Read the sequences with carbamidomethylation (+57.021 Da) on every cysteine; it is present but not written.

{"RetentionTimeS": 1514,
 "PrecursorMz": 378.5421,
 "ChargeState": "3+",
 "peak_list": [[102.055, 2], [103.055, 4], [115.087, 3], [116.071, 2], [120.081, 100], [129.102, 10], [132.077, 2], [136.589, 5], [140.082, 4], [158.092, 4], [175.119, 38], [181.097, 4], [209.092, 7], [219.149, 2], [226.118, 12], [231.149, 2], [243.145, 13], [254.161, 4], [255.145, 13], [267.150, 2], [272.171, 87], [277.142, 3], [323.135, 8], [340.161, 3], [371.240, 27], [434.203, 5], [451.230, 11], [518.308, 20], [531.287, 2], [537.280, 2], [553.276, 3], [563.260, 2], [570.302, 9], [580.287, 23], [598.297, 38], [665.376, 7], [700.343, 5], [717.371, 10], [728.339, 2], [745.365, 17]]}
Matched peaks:
m/z 175.12: y1
m/z 272.17: y2
m/z 136.59: y2 2+
m/z 371.24: y3
m/z 518.31: y4
m/z 665.38: y5
m/z 158.09: y1-NH3
m/z 254.16: y2-H2O
m/z 255.15: y2-NH3
m/z 209.09: b2-H2O
m/z 323.14: b3-H2O
m/z 451.23: b4-H2O
m/z 226.12: b4-H2O 2+
m/z 598.30: b5-H2O
m/z 745.37: b6-H2O
m/z 102.06: a1
m/z 243.15: int. NK
m/z 537.28: int. NKFF
m/z 120.08: immonium F
Top candidate: EPNKFFVPR 99%
Theoretical neutral mass: 1132.6029 Da | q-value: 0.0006 | Source protein: Glycogen phosphorylase, muscle form (PYGM, P11217) | Protein positions: 594-602 | Taxon: Homo sapiens | Precursor neutral mass: 1132.604 Da | Residues the ladder does not order: E1-K4

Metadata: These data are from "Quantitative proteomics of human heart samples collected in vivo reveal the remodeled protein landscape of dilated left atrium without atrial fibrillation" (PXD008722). The sample was prepared from Homo sapiens. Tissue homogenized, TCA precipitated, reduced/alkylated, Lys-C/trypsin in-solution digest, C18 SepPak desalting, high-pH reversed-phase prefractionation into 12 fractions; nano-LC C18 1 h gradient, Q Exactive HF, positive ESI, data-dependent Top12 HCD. The sample: material: right atrium biopsy; clinical group: mitral valve regurgitation; fraction: 7. Proteins were digested with trypsin. How were the ions fragmented? By HCD.